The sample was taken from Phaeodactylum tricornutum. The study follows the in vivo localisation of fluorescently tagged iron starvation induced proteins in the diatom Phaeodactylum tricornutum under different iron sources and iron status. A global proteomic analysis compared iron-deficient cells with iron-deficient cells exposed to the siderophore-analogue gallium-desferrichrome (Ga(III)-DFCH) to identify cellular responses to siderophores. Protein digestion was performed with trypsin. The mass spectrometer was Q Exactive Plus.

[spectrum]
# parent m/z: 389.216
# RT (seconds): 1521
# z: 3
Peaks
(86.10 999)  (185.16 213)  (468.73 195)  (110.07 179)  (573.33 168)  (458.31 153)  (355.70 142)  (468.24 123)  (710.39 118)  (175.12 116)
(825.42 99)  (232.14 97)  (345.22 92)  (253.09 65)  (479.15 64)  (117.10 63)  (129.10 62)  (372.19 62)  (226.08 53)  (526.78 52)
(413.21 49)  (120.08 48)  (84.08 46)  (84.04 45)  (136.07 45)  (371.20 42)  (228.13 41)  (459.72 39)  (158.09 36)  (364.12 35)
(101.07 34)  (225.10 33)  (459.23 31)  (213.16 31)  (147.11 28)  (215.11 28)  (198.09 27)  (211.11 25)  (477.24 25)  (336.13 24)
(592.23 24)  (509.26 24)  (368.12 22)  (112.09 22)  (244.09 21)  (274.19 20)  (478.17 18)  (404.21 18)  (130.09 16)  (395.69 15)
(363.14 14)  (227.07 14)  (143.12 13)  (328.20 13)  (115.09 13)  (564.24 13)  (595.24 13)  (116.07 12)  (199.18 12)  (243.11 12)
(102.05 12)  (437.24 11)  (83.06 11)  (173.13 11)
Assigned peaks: 175.12 = y1 +R, 232.14 = y2 +G, 345.22 = y3 +L, 458.31 = y4 +L, 573.33 = y5 +D, 710.39 = y6 +H, 355.70 = y6^2, 825.42 = y7 +D, 413.21 = y7^2, 477.24 = y8^2 +Q, 526.78 = y9^2 +V, 213.16 = b2 +IV, 158.09 = y1-NH3, 215.11 = y2-NH3, 328.20 = y3-NH3, 404.21 = y7-H2O^2, 468.24 = y8-H2O^2, 468.73 = y8-NH3^2, 459.23 = b8-NH3^2, 185.16 = a2, 225.10 = DH-CO internal, 228.13 = VQ internal, 244.09 = QD internal, 253.09 = DH internal, 368.12 = DHD internal, 84.04 = imm Q-NH3, 86.10 = imm L/I, 101.07 = imm Q, 110.07 = imm H, 112.09 = imm R-NH3
Proposed sequence: IVQDHDLLGR, probability 99%
Explained intensity: 78% | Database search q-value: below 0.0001 | Species: Phaeodactylum tricornutum | Measured neutral mass: 1164.626 Da | Order not shown by the fragments: none